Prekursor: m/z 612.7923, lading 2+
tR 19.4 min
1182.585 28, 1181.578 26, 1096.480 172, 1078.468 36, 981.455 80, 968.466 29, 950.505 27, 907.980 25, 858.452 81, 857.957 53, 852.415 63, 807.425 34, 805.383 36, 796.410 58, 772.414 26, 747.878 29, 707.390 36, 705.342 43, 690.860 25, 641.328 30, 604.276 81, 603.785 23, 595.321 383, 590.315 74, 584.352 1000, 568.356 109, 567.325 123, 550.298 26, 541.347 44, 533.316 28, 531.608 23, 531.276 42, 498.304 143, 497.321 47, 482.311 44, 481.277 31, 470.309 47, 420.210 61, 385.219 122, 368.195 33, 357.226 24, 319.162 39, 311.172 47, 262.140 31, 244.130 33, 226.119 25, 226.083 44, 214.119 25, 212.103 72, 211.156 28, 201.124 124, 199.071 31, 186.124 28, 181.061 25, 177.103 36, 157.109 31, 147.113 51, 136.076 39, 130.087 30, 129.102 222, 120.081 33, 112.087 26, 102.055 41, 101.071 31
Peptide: KDEFDGLTGDK, high, 99%
PTMs: none | Molecular formula: C52H81N13O21 | Mass error: +2.5 ppm | Intensity explained: 25% | Protein match: 4Fe-4S ferredoxin iron-sulfur binding domain-containing protein (Celly_1857, F0RCI3) | Position in protein: 833-843 | Taxon: Cellulophaga lytica | Measured neutral mass: 1223.570 Da
Interpreted peaks:
* 147.113 = y1
* 262.140 = y2
* 319.162 = y3
* 420.210 = y4
* 590.315 = y6
* 705.342 = y7
* 852.415 = y8
* 981.455 = y9
* 1096.480 = y10
* 244.130 = b2
* 1078.468 = b10
* 129.102 = y1-H2O
* 130.087 = y1-NH3
* 226.119 = b2-H2O
* 603.785 = p-H2O²⁺
* 604.276 = p-NH3²⁺
* 102.055 = Imm-E
* 120.081 = Imm-F

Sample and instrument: Species in the dataset: Cellulophaga lytica and Pseudosulfitobacter pseudonitzschiae. Enzymatic digestion was performed using trypsin. Acquired on Orbitrap Exploris 480 with HCD.